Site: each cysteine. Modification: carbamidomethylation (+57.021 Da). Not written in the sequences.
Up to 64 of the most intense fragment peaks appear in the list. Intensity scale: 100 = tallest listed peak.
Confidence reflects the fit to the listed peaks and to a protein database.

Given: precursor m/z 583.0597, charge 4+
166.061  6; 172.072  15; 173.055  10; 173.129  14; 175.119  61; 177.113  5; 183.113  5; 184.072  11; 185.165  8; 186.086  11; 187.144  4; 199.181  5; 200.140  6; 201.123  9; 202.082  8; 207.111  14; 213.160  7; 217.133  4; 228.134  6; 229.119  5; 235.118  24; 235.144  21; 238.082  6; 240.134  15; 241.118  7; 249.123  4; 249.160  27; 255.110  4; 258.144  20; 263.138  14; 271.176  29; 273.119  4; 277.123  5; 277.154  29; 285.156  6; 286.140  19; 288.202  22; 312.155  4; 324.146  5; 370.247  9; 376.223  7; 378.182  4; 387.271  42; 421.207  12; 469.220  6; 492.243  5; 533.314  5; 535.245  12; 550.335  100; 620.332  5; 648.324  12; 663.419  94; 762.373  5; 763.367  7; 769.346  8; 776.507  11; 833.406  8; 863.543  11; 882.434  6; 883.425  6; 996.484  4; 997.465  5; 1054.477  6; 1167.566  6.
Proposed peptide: N[Deamidated]GIYAPHWNINANSLLYVIR - high or NGIYAPHWN[Deamidated]INANSLLYVIR - very low
Localization is not certain.
Modifications: deamidation on N1; Formula: C108H161N29O29; Calculated mass: 2328.2015 Da; Error: +3.5 ppm; Matched intensity: 80%
Interpreted peaks for the leading candidate:
| m/z | ion |
|---|---|
| 175.12 | y1+ |
| 288.20 | y2+ |
| 387.27 | y3+ |
| 550.34 | y4+ |
| 663.42 | y5+ |
| 776.51 | y6+ |
| 863.54 | y7+ |
| 173.06 | b2+ |
| 286.14 | b3+ |
| 1054.48 | b9+ |
| 1167.57 | b10+ |
| 271.18 | y2-NH3+ |
| 370.25 | y3-NH3+ |
| 533.31 | y4-NH3+ |
| 258.14 | a3+ |
| 173.13 | internal-SL-CO |
| 183.11 | internal-SL-H2O |
| 184.07 | internal-NS-H2O |
| 185.17 | internal-VI-CO |
| 186.09 | internal-NA |
| 200.14 | internal-NI-CO |
| 201.12 | internal-SL |
| 202.08 | internal-NS |
| 213.16 | internal-VI |
| 228.13 | internal-NI |
| 235.12 | internal-PH |
| 235.14 | internal-YV-CO |
| 249.16 | internal-IY-CO |
| 255.11 | internal-ANS-H2O |
| 263.14 | internal-YV |
| 273.12 | internal-ANS |
| 277.15 | internal-IY |
| 324.15 | internal-HW |
| 376.22 | internal-LYV |
| 469.22 | internal-YAPH |
| 535.25 | internal-PHWN |
| 648.32 | internal-PHWNI |
| 762.37 | internal-PHWNIN |

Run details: Proteins were digested with trypsin. Fragmentation type: HCD.